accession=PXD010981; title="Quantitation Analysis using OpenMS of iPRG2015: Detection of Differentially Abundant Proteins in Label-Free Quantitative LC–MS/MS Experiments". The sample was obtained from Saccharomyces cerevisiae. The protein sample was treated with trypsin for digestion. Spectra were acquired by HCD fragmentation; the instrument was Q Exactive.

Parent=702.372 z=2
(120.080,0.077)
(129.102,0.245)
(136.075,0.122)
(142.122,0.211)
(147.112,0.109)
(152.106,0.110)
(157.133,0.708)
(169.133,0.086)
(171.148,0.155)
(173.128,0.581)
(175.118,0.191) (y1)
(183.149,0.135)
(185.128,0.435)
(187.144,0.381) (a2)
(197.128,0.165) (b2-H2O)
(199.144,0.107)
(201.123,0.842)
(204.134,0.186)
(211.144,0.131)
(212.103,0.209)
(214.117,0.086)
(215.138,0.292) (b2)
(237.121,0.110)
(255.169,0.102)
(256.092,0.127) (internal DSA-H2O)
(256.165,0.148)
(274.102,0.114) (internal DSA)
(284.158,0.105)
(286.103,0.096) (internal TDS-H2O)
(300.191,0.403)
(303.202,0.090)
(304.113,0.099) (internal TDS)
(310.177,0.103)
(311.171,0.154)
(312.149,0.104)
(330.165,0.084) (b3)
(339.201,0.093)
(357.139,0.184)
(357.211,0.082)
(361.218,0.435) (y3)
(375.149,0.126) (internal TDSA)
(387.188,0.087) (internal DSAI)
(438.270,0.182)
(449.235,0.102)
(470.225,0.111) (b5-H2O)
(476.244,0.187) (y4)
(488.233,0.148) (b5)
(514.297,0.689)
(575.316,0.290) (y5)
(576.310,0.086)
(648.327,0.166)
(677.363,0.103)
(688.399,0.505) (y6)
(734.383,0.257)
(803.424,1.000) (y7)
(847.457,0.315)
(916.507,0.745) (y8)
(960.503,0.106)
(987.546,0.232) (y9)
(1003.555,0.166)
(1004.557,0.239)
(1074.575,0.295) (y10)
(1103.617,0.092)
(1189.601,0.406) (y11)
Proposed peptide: LTDSAIDIVDSVR (confidence 0.99)
Modified residues: none
Explained intensity: 41%
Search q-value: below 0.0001
Protein match: DNA-directed RNA polymerase I subunit RPA49 (RPA49, Q01080)
Residues: 154-166
Organism: Saccharomyces cerevisiae
Stretches of unproven order: L1-T2, S11-V12